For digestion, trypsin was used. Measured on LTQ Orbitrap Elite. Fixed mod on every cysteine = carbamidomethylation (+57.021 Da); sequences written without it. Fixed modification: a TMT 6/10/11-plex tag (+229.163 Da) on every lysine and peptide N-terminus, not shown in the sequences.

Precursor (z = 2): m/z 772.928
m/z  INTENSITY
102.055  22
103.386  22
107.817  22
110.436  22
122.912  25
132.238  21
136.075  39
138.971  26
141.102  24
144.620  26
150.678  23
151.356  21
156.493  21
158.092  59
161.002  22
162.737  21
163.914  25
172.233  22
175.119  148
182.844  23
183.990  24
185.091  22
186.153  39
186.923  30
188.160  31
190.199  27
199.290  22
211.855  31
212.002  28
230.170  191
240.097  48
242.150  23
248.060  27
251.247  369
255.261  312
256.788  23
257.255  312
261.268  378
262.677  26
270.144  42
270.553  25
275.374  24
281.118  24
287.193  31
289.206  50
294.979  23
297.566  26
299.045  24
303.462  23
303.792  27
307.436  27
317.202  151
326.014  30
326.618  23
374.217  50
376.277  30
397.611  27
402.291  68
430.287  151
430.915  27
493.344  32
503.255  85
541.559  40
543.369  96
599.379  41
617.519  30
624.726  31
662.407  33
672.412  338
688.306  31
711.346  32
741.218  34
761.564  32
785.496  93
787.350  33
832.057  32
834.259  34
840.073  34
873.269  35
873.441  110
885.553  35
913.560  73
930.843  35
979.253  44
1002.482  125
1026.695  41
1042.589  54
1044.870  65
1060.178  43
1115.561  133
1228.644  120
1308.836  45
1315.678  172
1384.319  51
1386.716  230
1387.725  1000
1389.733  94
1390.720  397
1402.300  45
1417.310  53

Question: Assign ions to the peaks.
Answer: 102.055 (immonium E), 158.092 (y_1-NH3), 175.119 (y_1), 230.170 (tag ion), 289.206 (a_1), 317.202 (b_1), 374.217 (y_3), 402.291 (a_2), 430.287 (b_2), 503.255 (y_4), 543.369 (b_3), 672.412 (b_4), 785.496 (b_5), 873.441 (y_7), 885.553 (a_6), 913.560 (b_6), 1002.482 (y_8), 1042.589 (b_7), 1115.561 (y_9), 1228.644 (y_10)

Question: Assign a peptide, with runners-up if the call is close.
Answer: {"SLIEIQEEQAR": "99%"}

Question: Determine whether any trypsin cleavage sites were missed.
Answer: It has none.

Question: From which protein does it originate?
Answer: PERQ amino acid-rich with GYF domain-containing protein (MGAL_10B014791, A0A8B6E2A2), residues 976 to 986.

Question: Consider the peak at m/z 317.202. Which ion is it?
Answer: m/z 317.202 is assigned as b_1, that is, the first residue (S), charge 1+.